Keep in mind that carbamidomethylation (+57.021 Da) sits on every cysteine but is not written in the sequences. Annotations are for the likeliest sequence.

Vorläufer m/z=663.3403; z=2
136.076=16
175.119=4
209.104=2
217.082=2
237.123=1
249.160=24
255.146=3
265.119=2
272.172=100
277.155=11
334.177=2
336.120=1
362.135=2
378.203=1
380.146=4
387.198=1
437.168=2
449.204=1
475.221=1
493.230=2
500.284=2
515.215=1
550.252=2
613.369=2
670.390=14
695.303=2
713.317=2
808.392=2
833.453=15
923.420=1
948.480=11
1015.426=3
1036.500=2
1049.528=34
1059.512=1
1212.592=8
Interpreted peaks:
  136.076 immonium Y
  175.119 y1
  217.082 int. TD
  237.123 int. YT-CO
  249.160 a2
  255.146 y2-NH3
  265.119 int. YT
  272.172 y2
  277.155 b2
  334.177 int. YGI
  336.120 int. DYG
  362.135 int. YTD-H2O
  378.203 b3
  380.146 int. YTD
  387.198 y3
  437.168 int. TDYG
  449.204 int. DYGI
  475.221 b4-H2O
  493.230 b4
  500.284 y4
  613.369 y5
  670.390 y6
  695.303 b6-H2O
  713.317 b6
  808.392 b7-H2O
  833.453 y7
  948.480 y8
  1036.500 b9-H2O
  1049.528 y9
  1212.592 y10
Suggested sequence: IYTDYGIIDPR
Confidence: 99%
Modifications: none
Formula: C61H92N14O19
Calculated monoisotopic mass: 1324.6663 Da
Matched intensity: 96%
Bond coverage: 10 of 10
Stretches of unproven order: none

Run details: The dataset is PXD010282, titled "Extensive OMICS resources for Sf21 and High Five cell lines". The study's record names Spodoptera frugiperda and Trichoplusia ni. Experimental condition: strain: High Five; material: cells; extract: tryptic peptides, high pH reversed-phase prefractionated; method: MaxQuant Andromeda peak list, HCD FTMS. Enzymatic digestion was performed using trypsin. Fragment m/z values are singly charged equivalents where a charge could be assigned, and as recorded otherwise.